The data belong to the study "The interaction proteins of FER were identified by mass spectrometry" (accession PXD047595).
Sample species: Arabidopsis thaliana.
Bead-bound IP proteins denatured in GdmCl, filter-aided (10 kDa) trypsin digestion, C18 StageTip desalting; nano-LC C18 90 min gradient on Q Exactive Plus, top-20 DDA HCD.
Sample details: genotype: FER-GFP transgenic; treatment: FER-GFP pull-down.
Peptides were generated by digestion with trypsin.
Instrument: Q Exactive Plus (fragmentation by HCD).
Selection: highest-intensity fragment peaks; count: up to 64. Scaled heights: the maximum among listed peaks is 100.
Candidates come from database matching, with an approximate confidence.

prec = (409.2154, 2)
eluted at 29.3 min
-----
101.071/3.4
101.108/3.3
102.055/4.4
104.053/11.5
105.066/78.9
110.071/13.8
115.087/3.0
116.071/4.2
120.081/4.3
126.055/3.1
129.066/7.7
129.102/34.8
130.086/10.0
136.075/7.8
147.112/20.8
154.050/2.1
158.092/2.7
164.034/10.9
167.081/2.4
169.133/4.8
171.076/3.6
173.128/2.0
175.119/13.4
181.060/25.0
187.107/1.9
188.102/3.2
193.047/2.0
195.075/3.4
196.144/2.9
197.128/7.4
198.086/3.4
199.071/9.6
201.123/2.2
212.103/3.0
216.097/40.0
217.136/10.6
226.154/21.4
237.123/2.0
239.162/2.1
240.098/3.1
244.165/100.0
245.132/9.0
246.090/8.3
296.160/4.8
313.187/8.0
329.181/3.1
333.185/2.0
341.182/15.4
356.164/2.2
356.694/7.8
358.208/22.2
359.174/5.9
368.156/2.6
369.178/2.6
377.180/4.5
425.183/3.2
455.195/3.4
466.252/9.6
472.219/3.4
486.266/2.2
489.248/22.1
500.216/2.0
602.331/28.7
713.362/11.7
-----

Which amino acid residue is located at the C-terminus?
Residue: lysine (K).

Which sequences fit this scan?
1) SQIMNPK (99%)

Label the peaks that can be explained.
[(147.112, "y1 +K"), (244.165, "y2 +P"), (358.208, "y3 +N"), (489.248, "y4 +M"), (602.331, "y5 +I"), (216.097, "b2 +SQ"), (329.181, "b3 +I"), (129.102, "y1-H2O"), (130.086, "y1-NH3"), (226.154, "y2-H2O"), (341.182, "y3-NH3"), (472.219, "y4-NH3"), (713.362, "y6-NH3"), (198.086, "b2-H2O"), (199.071, "b2-NH3"), (188.102, "a2"), (212.103, "internal NP"), (217.136, "internal IM-CO"), (245.132, "internal IM"), (246.090, "internal MN"), (359.174, "internal IMN"), (101.071, "imm(Q)"), (101.108, "imm(K)"), (104.053, "imm(M)")]